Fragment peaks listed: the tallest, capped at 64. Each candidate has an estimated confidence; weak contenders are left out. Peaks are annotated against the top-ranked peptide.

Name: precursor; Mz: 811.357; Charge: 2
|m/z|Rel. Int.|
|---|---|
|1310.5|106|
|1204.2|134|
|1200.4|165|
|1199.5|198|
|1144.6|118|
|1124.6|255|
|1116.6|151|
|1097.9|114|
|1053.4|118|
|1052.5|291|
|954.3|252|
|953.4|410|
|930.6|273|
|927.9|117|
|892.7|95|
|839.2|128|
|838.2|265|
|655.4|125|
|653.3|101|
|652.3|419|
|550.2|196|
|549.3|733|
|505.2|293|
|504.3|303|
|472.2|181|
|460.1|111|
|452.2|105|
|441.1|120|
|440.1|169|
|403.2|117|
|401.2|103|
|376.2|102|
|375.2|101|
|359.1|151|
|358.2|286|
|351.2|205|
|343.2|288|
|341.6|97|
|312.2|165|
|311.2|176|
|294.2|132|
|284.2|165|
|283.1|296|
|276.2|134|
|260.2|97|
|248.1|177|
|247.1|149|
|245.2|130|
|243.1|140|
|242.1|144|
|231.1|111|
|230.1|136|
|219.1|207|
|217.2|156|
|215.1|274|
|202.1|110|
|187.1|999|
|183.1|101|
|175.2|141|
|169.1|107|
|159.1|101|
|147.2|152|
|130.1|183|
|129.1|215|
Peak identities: y1-H2O at 129.1 | y1 at 147.2 | imm W at 159.1 | y2-H2O at 276.2 | y2 at 294.2 | y3 at 351.2 | y4 at 452.2 | b4-H3PO4 at 472.2 | y5 at 549.3 | y5 isotope at 550.2 | y6 at 652.3 | y6 isotope at 653.3 | y7 at 838.2 | y7 isotope at 839.2 | y8 at 953.4 | y8 isotope at 954.3 | y9 at 1052.5 | y9 isotope at 1053.4 | y10 at 1199.5 | y10 isotope at 1200.4 | b11-H2O or y11-NH3 at 1310.5
Likeliest peptide: T(ph)IQFVDWCPTGFK (prob. 99%)
Modifications: phosphorylation on T1; Precursor neutral mass: 1620.699 Da; Residues whose order the peaks leave open: T1-Q3

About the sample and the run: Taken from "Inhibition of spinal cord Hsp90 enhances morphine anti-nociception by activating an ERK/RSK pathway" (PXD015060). Material from Mus musculus was analysed. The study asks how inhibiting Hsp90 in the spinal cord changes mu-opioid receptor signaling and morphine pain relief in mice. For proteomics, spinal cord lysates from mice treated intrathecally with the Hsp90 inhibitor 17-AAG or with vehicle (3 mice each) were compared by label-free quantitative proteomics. Sample conditions: material: spinal cord lysate; extract: SDS-PAGE gel slice, in-gel trypsin digest. For these measurements the instrument was Orbitrap Fusion Lumos. Fragment m/z values are accurate only to about 0.5.